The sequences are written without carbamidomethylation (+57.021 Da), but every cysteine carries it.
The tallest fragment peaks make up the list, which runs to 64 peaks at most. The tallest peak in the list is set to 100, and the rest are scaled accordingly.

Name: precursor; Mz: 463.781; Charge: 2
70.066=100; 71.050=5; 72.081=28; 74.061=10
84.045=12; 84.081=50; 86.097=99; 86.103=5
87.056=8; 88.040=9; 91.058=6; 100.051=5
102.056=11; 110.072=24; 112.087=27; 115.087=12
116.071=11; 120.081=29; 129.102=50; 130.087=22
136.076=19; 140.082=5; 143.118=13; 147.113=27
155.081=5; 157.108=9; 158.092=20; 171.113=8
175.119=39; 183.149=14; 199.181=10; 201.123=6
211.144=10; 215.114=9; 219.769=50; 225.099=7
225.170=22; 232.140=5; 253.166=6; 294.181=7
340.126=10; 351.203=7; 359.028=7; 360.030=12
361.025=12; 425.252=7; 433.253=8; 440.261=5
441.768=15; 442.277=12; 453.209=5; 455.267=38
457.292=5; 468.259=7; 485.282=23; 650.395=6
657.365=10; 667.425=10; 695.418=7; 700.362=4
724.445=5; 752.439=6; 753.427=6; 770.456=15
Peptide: RLNTPLGR
Probability: 99%
Elemental formula: C39H71N15O11 | Monoisotopic mass: 925.5457 Da | Bonds covered: 5 of 7 | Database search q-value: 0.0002 | Protein match: DNA-directed RNA polymerase subunit beta (PF3D7_0215700, O96236) | Residues: 503-510 | Taxon: Plasmodium falciparum | Observed mass: 925.547 Da | Residues whose order the peaks leave open: N3-T4, P5-L6
Fragment annotation:
m/z 175.119: y1+
m/z 232.140: y2+
m/z 442.277: y4+
m/z 657.365: y6+
m/z 770.456: y7+
m/z 485.282: b4+
m/z 695.418: b6+
m/z 752.439: b7+
m/z 157.108: y1-H2O+
m/z 158.092: y1-NH3+
m/z 215.114: y2-NH3+
m/z 425.252: y4-NH3+
m/z 753.427: y7-NH3+
m/z 253.166: b2-NH3+
m/z 468.259: b4-NH3+
m/z 667.425: a6+
m/z 724.445: a7+
m/z 455.267: parent-NH3++
m/z 70.066: P immonium
m/z 74.061: T immonium
m/z 86.097: L/I immonium
m/z 87.056: N immonium
m/z 112.087: R-NH3 immonium

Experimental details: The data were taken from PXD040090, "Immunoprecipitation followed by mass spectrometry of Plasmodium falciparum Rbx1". The specimen is from Plasmodium falciparum 3D7. Proteolytic enzyme: trypsin. Data were collected with HCD fragmentation on Q Exactive HF.